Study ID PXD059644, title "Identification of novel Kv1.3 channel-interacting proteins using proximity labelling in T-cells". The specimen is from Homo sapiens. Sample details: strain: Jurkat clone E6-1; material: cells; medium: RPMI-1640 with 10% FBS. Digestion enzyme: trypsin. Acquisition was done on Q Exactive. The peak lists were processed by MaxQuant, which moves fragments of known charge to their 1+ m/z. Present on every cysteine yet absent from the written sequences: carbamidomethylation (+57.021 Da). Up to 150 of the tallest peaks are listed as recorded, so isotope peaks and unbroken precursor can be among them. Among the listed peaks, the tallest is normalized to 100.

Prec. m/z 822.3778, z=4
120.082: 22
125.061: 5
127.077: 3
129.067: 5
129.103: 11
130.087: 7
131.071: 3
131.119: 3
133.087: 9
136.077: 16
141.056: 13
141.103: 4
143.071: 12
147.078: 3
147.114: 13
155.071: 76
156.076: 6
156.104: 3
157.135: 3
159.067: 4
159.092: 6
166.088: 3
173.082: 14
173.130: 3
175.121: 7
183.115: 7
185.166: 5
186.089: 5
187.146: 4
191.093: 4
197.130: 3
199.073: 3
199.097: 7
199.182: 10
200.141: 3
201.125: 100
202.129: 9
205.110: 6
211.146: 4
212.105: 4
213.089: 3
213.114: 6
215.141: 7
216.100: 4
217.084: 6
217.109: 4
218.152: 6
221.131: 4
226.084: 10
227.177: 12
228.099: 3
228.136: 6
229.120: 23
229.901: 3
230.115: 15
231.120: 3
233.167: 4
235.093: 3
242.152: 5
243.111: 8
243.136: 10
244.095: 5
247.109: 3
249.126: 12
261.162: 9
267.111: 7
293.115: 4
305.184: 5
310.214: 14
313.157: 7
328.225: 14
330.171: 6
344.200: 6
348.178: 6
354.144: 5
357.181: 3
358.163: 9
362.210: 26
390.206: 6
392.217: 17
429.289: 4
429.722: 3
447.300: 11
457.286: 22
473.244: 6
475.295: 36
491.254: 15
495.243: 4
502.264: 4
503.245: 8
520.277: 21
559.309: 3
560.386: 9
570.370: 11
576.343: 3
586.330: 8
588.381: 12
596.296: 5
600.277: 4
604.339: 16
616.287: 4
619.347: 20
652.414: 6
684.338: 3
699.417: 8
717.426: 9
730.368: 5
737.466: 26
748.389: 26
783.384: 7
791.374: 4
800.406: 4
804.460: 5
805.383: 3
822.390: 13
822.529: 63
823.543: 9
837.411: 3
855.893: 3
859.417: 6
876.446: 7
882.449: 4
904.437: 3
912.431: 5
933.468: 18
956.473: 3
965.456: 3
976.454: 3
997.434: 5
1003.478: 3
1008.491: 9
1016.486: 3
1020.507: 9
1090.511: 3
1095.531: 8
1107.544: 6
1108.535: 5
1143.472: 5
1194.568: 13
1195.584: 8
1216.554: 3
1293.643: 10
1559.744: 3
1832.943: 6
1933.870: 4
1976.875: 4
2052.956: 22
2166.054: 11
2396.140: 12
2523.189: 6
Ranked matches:
* DIENQYETQITQIEHEVSSSGQEVQSSAK with a sodium ion in place of a proton (+21.982 Da) (unlocalised) [90%]
Observed mass: 3285.482 Da
Identified fragments:
147.114  y1
218.152  y2
305.184  y3
392.217  y4
520.277  y5
619.347  y6
748.389  y7
876.446  y8
933.468  y9
1020.507  y10
1107.544  y11
1194.568  y12
1293.643  y13
791.374  y15²⁺
855.893  y16²⁺
912.431  y17²⁺
976.454  y18²⁺
2052.956  y19
2166.054  y20
229.120  b2
358.163  b3
1090.511  b18²⁺
129.103  y1-H2O
130.087  y1-NH3
200.141  y2-H2O
502.264  y5-H2O
503.245  y5-NH3
859.417  y8-NH3
429.722  y8-H2O²⁺
1003.478  y10-NH3
1216.554  b10-H2O
1559.744  b13-NH3
1976.875  b16-NH3
201.125  a2
330.171  a3
822.390  prec⁴⁺
357.181  IEN internal
136.077  immonium Y
202.129  a2 M+1